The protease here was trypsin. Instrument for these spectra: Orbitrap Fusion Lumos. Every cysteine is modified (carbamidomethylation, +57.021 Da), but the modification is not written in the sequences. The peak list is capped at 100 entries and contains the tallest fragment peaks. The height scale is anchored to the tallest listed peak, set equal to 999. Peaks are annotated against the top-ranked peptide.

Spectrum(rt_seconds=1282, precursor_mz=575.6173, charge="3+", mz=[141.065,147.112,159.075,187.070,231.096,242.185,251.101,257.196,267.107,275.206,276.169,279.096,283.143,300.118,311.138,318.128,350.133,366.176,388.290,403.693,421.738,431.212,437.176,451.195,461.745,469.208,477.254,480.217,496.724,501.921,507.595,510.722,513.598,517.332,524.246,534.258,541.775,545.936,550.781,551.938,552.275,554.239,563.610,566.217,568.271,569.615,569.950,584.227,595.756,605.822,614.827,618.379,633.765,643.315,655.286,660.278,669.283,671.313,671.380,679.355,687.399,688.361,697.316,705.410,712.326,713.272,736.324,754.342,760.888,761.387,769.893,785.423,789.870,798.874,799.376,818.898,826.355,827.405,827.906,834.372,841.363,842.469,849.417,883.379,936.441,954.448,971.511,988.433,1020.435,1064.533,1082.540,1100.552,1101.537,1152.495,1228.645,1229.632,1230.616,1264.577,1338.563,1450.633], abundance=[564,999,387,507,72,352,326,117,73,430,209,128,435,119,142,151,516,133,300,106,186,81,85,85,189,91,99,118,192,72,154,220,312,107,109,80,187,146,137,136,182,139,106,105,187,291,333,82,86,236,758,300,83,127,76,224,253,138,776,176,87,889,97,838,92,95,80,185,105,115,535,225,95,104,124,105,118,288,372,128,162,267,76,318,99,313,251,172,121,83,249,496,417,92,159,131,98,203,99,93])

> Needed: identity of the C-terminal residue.
K, that is, lysine.

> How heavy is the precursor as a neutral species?
1723.830 Da. Working: subtract the proton mass 1.00728 from the m/z, then multiply by 3.

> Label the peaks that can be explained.
147.11 y1; 159.08 a2; 187.07 b2; 231.10 int(TE); 242.19 int(LK); 251.10 int(DY-CO); 257.20 y2-H2O; 267.11 int(EH); 275.21 y2; 276.17 int(FK); 279.10 int(DY); 283.14 int(YF-CO); 300.12 int(STE-H2O); 311.14 int(YF); 318.13 int(STE); 350.13 b3; 388.29 y3; 421.74 y7^2; 431.21 int(STEL); 477.25 y8-H2O^2; 510.72 b8^2; 513.60 y12^3; 517.33 y4; 524.25 int(KEEH); 541.78 y9-H2O^2; 550.78 y9^2; 551.94 y13^3; 552.28 y13^3 iso1; 554.24 b9^2; 568.27 int(YFKE); 569.62 p-H2O^3; 569.95 p-H2O^3 iso1; 595.76 b10-H2O^2; 605.82 y10-H2O^2; 614.83 y10^2; 618.38 y5; 660.28 b11-H2O^2; 669.28 b11^2; 679.36 y11-H2O^2; 687.40 y6-H2O; 688.36 y11^2; 705.41 y6; 736.32 b6-H2O; 754.34 b6; 760.89 y12-H2O^2; 761.39 y12-H2O^2 iso1; 769.89 y12^2; 789.87 b13^2; 818.90 y13-NH3^2; 827.41 y13^2; 827.91 y13^2 iso1; 842.47 y7; 883.38 b7; 971.51 y8; 1020.44 b8; 1082.54 y9-H2O; 1100.55 y9; 1228.65 y10; 1450.63 b12

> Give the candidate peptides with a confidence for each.
1. ADYFKEEHSTELKK (secure)
Another precursor seems to contribute: IDHNPASGIAR, 2+, precursor 575.80. Ions: 366.18 b3; 480.22 b4; 671.38 y7; 785.42 y8